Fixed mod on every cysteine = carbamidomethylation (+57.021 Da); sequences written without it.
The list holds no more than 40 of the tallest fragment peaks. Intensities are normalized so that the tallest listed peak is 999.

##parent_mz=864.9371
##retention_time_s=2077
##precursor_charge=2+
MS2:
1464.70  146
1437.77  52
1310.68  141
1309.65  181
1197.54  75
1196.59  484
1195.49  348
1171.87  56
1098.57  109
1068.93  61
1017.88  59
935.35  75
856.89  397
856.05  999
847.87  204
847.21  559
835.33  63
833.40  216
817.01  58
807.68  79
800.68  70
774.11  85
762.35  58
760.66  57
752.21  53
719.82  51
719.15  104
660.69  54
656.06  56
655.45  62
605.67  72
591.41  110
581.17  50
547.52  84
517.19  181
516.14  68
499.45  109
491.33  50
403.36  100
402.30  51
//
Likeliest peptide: QYKNPYTNETIETK, near certain, 99%
Molecular formula: C76H117N19O27; Theoretical neutral mass: 1727.8366 Da; Precursor mass error: +13.3 ppm; Matched intensity: 45%; Precursor neutral mass: 1727.860 Da
Peak annotations: 402.30 [b3-18] | 403.36 [b3-17] | 516.14 [b4-18] | 517.19 [b4-17] | 591.41 [y5] | 655.45 [y11^2] | 856.05 [precursor-18^2] | 935.35 [y8] | 1098.57 [y9] | 1195.49 [y10] | 1309.65 [y11] | 1310.68 [y11 isotope] | 1437.77 [y12] | 1464.70 [b12-17]

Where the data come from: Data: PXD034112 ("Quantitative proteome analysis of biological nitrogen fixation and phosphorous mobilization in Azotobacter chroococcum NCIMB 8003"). The sample: organism: Azotobacter chroococcum; strain: NCIMB 8003; material: cells. Proteins were digested with trypsin. Mass spectrometer Orbitrap Fusion, fragmentation CID. Expect fragment mass errors of up to 0.5 m/z.